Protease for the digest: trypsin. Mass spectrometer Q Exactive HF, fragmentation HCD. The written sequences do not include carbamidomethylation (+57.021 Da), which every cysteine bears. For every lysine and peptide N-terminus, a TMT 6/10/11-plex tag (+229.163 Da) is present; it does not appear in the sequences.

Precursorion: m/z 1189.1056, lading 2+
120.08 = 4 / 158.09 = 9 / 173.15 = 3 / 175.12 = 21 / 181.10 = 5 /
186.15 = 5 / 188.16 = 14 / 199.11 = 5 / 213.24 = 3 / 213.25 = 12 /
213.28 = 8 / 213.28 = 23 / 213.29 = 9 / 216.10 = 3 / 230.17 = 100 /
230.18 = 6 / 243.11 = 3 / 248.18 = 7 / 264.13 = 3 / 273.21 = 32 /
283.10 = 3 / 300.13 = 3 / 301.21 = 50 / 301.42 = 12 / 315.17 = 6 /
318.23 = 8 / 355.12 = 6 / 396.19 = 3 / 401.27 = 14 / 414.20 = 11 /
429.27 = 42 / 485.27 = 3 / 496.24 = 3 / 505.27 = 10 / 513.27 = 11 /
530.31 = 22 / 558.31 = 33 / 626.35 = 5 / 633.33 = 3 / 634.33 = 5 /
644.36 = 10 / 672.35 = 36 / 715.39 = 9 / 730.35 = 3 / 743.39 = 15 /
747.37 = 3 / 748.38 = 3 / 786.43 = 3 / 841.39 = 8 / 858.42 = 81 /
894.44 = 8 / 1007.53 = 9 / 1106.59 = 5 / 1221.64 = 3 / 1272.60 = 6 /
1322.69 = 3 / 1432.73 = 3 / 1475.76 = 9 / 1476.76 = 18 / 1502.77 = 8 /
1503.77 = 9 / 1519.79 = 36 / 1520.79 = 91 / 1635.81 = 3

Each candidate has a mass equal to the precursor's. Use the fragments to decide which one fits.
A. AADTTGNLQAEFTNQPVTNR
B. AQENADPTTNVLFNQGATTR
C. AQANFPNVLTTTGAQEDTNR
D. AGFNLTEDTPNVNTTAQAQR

Candidate B, AQENADPTTNVLFNQGATTR.

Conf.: very strong, 99%
Ions assigned: 230.17 [whole tag]; 858.42 [b6]; 301.21 [b1]; 429.27 [b2]; 672.35 [b4]; 1519.79 [y14]; 558.31 [b3]; 273.21 [a1]; 530.31 [a3]; 175.12 [y1]; 743.39 [b5]; 401.27 [a2]; 513.27 [internal-PTTNV]; 414.20 [internal-PTTN]; 505.27 [y5]; 644.36 [a4]; 715.39 [a5]; 1503.77 [y14-NH3 iso1]; 158.09 [y1-NH3]; 1007.53 [y9]; 1502.77 [y14-NH3]; 894.44 [y8]; 841.39 [b6-NH3]; 315.17 [internal-TNV]; 199.11 [internal-PT]; 1106.59 [y10]; 626.35 [internal-PTTNVL]; 181.10 [internal-PT-H2O]; 120.08 [immonium F]; 243.11 [internal-NQ]; 300.13 [internal-NQG]; 747.37 [y7]; 216.10 [internal-TN]; 633.33 [y6]; 730.35 [y7-NH3]